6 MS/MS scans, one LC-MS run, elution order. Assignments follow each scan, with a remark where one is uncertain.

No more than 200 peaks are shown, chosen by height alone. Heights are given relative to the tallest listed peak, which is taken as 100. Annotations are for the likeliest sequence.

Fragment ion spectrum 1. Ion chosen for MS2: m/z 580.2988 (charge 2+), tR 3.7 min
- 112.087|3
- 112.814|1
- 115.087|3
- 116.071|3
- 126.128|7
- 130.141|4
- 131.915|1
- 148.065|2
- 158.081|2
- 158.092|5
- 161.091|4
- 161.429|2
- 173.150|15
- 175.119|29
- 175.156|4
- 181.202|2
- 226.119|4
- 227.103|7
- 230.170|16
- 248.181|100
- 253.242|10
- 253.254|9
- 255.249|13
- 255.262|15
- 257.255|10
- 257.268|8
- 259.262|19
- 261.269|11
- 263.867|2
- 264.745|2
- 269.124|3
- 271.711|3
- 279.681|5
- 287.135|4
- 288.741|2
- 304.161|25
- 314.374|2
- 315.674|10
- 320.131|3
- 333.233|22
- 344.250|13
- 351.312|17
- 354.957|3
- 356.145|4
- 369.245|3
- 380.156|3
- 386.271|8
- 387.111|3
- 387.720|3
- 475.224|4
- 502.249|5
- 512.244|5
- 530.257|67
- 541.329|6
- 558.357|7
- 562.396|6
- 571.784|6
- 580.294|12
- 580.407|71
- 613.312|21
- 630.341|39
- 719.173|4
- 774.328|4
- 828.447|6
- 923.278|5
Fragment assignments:
* 175.119 = y1
* 304.161 = y2
* 530.257 = y4
* 774.328 = y6
* 386.271 = b1
* 630.341 = b3
* 158.092 = y1-NH3
* 287.135 = y2-NH3
* 512.244 = y4-H2O
* 613.312 = b3-NH3
* 571.784 = parent-NH3²⁺
* 356.145 = int. PEE
* 112.087 = immonium R-NH3
* 230.170 = tag ion
* 126.128 = reporter ion
* 130.141 = reporter ion
Sequence: (+229.16)-REDPEER
Probability: 85%
Other contenders: none found
Molecular formula: C44[13C]4H79N14[15N]O18
Precursor mass error: -0.1 ppm
Explained intensity: 35%
Observed mass: 1158.583 Da

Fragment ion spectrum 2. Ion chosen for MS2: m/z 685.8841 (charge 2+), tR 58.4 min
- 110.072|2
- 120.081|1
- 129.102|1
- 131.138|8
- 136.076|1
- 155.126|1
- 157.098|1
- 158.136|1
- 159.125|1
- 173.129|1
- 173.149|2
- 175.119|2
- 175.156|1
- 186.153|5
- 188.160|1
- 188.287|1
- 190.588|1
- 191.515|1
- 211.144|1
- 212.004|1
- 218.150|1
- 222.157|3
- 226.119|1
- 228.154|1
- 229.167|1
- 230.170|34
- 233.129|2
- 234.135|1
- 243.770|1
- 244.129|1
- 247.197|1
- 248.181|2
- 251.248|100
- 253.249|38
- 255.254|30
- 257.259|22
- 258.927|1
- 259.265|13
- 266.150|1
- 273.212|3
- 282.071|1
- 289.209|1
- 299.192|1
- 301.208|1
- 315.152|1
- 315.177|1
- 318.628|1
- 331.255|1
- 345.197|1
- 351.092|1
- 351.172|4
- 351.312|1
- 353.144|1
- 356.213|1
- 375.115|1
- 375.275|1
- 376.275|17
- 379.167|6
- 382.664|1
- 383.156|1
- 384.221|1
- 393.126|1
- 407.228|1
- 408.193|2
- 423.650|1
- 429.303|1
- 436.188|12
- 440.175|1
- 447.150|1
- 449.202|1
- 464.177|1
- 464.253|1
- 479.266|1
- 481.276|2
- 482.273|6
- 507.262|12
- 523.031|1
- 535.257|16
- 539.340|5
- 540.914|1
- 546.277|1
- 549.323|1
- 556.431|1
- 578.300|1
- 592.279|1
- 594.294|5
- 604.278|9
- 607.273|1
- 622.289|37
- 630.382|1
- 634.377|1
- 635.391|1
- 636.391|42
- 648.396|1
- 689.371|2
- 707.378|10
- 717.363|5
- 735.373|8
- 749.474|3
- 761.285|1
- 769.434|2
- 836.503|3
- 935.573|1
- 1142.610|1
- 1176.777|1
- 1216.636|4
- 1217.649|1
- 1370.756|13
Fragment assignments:
* 376.275 = y1
* 539.340 = y2
* 636.391 = y3
* 749.474 = y4
* 836.503 = y5
* 935.573 = y6
* 379.167 = b1
* 436.188 = b2
* 535.257 = b3
* 622.289 = b4
* 735.373 = b5
* 604.278 = b4-H2O
* 717.363 = b5-H2O
* 351.172 = a1
* 408.193 = a2
* 507.262 = a3
* 594.294 = a4
* 707.378 = a5
* 1370.756 = parent
* 226.119 = int. GVS-H2O
* 244.129 = int. GVS
* 136.076 = immonium Y
* 230.170 = tag ion
* 131.138 = reporter ion
Sequence: [+229.1629]-C[+45.9877]GVSIPYK[+229.1629]
Probability: 90%
Other contenders: none found
Observed mass: 1369.754 Da

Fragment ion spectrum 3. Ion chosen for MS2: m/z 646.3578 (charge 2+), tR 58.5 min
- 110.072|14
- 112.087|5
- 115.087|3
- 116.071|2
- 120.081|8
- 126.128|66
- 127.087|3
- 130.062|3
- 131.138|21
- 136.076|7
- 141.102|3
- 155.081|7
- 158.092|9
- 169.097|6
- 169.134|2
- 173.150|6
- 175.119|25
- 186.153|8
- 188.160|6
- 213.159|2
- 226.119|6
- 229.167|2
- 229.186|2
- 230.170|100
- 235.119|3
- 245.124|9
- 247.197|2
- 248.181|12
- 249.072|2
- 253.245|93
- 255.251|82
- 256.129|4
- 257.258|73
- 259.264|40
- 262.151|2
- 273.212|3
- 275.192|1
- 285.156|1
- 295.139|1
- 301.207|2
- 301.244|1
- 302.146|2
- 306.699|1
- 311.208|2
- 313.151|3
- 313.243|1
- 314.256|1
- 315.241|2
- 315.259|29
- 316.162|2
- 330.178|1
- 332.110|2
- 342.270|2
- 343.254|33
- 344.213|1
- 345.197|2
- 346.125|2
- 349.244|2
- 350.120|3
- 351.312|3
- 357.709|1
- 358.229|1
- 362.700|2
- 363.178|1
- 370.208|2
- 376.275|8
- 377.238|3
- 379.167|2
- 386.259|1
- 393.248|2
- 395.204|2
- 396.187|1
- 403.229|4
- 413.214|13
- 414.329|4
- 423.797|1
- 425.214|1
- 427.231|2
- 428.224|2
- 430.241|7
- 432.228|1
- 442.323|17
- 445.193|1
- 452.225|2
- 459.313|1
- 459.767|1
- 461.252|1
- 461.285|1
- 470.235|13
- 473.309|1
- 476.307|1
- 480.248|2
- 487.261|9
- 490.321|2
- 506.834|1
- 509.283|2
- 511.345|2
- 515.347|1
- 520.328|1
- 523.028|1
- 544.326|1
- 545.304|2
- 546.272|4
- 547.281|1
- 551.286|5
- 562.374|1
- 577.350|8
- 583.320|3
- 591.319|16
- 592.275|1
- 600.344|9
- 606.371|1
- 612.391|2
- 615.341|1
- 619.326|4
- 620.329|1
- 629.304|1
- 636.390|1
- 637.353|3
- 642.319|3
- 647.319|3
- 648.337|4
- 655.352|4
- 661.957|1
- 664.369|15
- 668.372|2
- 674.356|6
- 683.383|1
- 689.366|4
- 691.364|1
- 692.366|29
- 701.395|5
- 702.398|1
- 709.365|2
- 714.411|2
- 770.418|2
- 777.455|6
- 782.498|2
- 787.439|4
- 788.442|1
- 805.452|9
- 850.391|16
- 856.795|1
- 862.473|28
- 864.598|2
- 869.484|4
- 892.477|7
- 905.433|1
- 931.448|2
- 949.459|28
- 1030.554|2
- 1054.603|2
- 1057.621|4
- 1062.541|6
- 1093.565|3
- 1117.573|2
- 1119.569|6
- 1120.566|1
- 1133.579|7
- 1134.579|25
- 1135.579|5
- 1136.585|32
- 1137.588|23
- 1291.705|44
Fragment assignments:
* 175.119 = y1
* 262.151 = y2
* 430.241 = y4
* 487.261 = y5
* 600.344 = y6
* 701.395 = y7
* 850.391 = y8
* 949.459 = y9
* 343.254 = b1
* 442.323 = b2
* 591.319 = b3
* 692.366 = b4
* 805.452 = b5
* 862.473 = b6
* 1030.554 = b8
* 158.092 = y1-NH3
* 245.124 = y2-NH3
* 316.162 = y3-NH3
* 413.214 = y4-NH3
* 470.235 = y5-NH3
* 583.320 = y6-NH3
* 683.383 = y7-H2O
* 931.448 = y9-H2O
* 674.356 = b4-H2O
* 787.439 = b5-H2O
* 315.259 = a1
* 414.329 = a2
* 664.369 = a4
* 777.455 = a5
* 637.353 = parent-H2O²⁺
* 1291.705 = parent
* 226.119 = int. GPA
* 256.129 = int. PAS
* 313.151 = int. GPAS
* 332.110 = int. VC[+45.9877]T-H2O
* 350.120 = int. VC[+45.9877]T
* 112.087 = immonium R-NH3
* 230.170 = tag ion
* 126.128 = reporter ion
* 131.138 = reporter ion
* 702.398 = y7 iso1
* 788.442 = b5-H2O iso1
Sequence: [+229.1629]-IVC[+45.9877]TLGPASR
Probability: 90%
Other contenders: none found
Observed mass: 1290.701 Da

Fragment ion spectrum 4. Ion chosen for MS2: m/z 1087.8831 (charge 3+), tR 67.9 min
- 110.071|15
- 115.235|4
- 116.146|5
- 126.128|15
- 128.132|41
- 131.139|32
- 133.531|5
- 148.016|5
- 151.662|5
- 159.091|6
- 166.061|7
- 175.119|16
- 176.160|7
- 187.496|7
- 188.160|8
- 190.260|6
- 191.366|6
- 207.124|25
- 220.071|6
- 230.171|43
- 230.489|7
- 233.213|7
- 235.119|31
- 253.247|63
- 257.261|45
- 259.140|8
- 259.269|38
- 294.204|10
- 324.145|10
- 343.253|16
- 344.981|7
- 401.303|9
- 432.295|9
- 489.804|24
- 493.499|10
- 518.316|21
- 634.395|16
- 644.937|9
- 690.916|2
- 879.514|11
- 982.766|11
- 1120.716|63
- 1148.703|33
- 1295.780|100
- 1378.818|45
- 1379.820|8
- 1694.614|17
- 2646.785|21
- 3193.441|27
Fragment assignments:
* 175.119 = y1
* 343.253 = b1
* 432.295 = b3²⁺
* 489.804 = b4²⁺
* 518.316 = b5²⁺
* 1148.703 = b6
* 1295.780 = b7
* 259.140 = y2-NH3
* 1120.716 = a6
* 110.071 = immonium H
* 159.091 = immonium W
* 230.171 = tag ion
* 126.128 = reporter ion
* 128.132 = reporter ion
* 131.139 = reporter ion
Sequence: (+229.16)-LYK(+229.16)DGIFMPHWNM(+15.99)NANSVMYVTR
Probability: 45%
Other contenders: (+229.16)-LYK(+229.16)DGIFM(+15.99)PHWNMNANSVMYVTR (20%); (+229.16)-LYK(+229.16)DGIFMPHWNMNANSVM(+15.99)YVTR (20%)
Protein: Cupin type-1 domain-containing protein (KIW84_032049, A0A9D4XTC5)
Taxon: Pisum sativum
Observed mass: 3260.627 Da

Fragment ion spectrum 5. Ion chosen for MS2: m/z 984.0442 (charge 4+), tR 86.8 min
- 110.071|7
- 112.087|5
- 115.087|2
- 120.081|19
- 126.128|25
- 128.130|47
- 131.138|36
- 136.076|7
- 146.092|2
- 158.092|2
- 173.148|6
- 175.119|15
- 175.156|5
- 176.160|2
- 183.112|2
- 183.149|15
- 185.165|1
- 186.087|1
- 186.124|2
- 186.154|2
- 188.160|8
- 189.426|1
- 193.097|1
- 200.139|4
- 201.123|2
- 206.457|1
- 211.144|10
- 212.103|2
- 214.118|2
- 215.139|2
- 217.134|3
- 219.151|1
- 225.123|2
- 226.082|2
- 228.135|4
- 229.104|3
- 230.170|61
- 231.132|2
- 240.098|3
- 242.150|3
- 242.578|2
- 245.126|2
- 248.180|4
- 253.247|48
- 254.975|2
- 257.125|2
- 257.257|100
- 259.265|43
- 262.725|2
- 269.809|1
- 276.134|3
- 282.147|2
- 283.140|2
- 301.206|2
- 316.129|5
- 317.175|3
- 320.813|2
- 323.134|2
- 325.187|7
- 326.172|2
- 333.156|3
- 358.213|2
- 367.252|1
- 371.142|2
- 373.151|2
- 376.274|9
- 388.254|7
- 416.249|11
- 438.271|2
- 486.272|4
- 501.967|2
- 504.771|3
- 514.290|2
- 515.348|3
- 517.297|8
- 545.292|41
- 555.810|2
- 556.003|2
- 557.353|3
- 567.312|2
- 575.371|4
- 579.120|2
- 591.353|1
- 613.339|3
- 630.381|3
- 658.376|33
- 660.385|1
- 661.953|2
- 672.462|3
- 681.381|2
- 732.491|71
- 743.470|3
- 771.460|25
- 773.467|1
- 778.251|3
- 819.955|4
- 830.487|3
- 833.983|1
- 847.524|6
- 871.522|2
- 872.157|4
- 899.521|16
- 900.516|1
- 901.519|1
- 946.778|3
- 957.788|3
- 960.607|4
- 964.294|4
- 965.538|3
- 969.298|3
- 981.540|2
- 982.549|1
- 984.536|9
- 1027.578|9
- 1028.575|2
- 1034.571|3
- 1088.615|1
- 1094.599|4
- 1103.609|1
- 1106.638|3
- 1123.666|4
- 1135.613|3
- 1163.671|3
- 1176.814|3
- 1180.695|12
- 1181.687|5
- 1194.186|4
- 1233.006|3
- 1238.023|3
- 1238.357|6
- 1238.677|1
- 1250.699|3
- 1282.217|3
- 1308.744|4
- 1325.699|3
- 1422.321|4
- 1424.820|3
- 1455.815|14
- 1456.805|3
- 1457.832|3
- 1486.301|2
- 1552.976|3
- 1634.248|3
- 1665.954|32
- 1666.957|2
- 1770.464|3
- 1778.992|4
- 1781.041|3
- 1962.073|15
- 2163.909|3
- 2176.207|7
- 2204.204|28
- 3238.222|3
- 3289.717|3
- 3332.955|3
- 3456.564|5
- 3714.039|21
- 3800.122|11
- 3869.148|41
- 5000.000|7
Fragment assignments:
* 175.119 = y1
* 732.491 = y4
* 847.524 = y5
* 960.607 = y6
* 1123.666 = y7
* 1180.695 = y8
* 1308.744 = y9
* 1455.815 = y10
* 1665.954 = y12
* 416.249 = b1
* 545.292 = b2
* 658.376 = b3
* 771.460 = b4
* 899.521 = b5
* 1027.578 = b6
* 158.092 = y1-NH3
* 515.348 = y2-NH3
* 1106.638 = y7-NH3
* 1163.671 = y8-NH3
* 1962.073 = b15-CH4SO
* 2204.204 = b17-CH4SO
* 388.254 = a1
* 517.297 = a2
* 630.381 = a3
* 743.470 = a4
* 871.522 = a5
* 325.187 = int. PIN
* 333.156 = int. FQG
* 358.213 = int. PIF
* 438.271 = int. PINL
* 486.272 = int. PIFQ
* 567.312 = int. PINLE
* 112.087 = immonium R-NH3
* 120.081 = immonium F
* 136.076 = immonium Y
* 230.170 = tag ion
* 126.128 = reporter ion
* 128.130 = reporter ion
* 131.138 = reporter ion
* 900.516 = b5 iso1
* 901.519 = b5 iso2
* 1028.575 = b6 iso1
* 1456.805 = y10 iso1
* 1666.957 = y12 iso1
Sequence: (+229.16)-WELLQQM(+15.99)NVGTRPINLEPIFQGYIDSLK(+229.16)R
Probability: 99%
Other contenders: none found
Molecular formula: C173[13C]8H288N44[15N]2O49S
Precursor mass error: +2.3 ppm
Explained intensity: 50%
Protein: Keratin, type II cytoskeletal 2 epidermal (KRT2, P35908)
Taxon: Homo sapiens
Observed mass: 3932.148 Da

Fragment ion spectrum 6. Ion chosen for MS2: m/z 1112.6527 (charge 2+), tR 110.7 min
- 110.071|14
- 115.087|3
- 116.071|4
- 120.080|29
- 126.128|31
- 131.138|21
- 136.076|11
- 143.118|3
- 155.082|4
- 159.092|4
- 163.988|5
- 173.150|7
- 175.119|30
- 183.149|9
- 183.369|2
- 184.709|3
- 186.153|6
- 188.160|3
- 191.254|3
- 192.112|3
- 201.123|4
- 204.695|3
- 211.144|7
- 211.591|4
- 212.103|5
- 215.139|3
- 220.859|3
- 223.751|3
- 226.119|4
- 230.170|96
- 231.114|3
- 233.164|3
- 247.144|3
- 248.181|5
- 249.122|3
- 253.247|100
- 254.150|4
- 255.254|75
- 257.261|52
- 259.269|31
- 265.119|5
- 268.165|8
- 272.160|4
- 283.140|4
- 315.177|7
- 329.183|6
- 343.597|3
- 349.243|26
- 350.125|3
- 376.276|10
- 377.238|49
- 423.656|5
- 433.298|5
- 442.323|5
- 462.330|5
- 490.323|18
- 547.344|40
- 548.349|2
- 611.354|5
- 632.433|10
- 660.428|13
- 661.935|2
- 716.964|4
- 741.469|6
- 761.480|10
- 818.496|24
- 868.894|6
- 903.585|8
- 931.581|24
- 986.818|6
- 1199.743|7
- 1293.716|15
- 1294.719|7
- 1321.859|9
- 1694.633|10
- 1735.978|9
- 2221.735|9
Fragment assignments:
* 175.119 = y1
* 1293.716 = y11
* 377.238 = b1
* 490.323 = b2
* 547.344 = b3
* 660.428 = b4
* 761.480 = b5
* 818.496 = b6
* 931.581 = b7
* 349.243 = a1
* 462.330 = a2
* 632.433 = a4
* 903.585 = a7
* 254.150 = int. GIT-H2O
* 268.165 = int. GLP
* 272.160 = int. GIT
* 329.183 = int. GITG
* 120.080 = immonium F
* 136.076 = immonium Y
* 230.170 = tag ion
* 126.128 = reporter ion
* 131.138 = reporter ion
* 548.349 = b3 iso1
* 1294.719 = y11 iso1
Sequence: (+229.16)-FIGITGLPLGIFTYVLDR
Probability: 90%
Other contenders: none found
Molecular formula: C105[13C]4H171N22[15N]O26
Precursor mass error: +1.7 ppm
Explained intensity: 49%
Protein: NADP-dependent oxidoreductase domain-containing protein (KIW84_072694, A0A9D4ZWC9)
Taxon: Pisum sativum
Observed mass: 2223.291 Da

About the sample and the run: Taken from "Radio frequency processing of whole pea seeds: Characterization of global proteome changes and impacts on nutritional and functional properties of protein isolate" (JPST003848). organism=Lathyrus oleraceus subsp. oleraceus. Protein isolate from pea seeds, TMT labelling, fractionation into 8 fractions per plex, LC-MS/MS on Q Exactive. Sample details: material: seed protein isolate. The enzyme used for digestion was trypsin. Measured on Q Exactive.